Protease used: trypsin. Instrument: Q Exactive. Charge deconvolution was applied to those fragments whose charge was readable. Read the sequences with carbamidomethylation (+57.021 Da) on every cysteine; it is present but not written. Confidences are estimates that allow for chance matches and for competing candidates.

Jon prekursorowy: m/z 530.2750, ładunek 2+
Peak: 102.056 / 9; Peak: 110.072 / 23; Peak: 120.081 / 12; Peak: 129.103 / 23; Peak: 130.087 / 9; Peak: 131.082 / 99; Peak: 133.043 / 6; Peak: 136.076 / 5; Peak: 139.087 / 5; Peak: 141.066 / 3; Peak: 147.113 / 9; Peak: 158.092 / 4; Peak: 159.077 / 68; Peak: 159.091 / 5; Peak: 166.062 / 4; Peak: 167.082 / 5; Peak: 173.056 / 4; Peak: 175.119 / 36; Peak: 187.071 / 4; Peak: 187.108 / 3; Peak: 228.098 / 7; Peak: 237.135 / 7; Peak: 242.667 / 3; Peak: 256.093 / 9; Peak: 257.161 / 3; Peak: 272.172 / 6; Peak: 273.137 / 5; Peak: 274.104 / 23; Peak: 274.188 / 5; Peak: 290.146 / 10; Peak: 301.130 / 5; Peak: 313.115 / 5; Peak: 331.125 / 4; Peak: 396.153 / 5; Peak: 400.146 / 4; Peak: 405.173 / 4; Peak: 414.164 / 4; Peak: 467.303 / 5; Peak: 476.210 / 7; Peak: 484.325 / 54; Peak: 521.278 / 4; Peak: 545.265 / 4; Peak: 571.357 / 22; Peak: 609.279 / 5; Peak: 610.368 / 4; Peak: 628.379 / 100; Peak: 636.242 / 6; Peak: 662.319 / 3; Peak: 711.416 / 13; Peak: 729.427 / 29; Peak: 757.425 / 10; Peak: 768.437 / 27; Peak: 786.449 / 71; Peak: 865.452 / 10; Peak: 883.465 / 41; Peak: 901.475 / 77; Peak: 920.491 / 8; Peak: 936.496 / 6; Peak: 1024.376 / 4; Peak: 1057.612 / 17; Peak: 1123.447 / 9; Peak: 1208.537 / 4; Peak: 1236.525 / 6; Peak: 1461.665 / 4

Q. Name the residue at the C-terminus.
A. It is arginine (R).

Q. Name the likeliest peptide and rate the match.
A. SADGTGSPIVR, 0.99

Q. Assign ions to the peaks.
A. 131.082 -> a2, 141.066 -> b2-H2O, 158.092 -> y1-NH3, 159.077 -> b2, 173.056 -> DG internal, 175.119 -> y1, 187.071 -> AD internal, 256.093 -> b3-H2O, 257.161 -> y2-NH3, 274.104 -> b3, 274.188 -> y2, 313.115 -> b4-H2O, 331.125 -> b4, 414.164 -> b5-H2O, 467.303 -> y4-NH3, 484.325 -> y4, 571.357 -> y5, 610.368 -> y6-H2O, 628.379 -> y6, 711.416 -> y7-H2O, 729.427 -> y7, 768.437 -> y8-H2O, 786.449 -> y8, 883.465 -> y9-H2O, 901.475 -> y9

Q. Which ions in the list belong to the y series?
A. y1, y2, y4, y5, y6, y7, y8 and y9.

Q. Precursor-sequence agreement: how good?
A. The computed m/z is 530.2751; the error is therefore -0.2 ppm.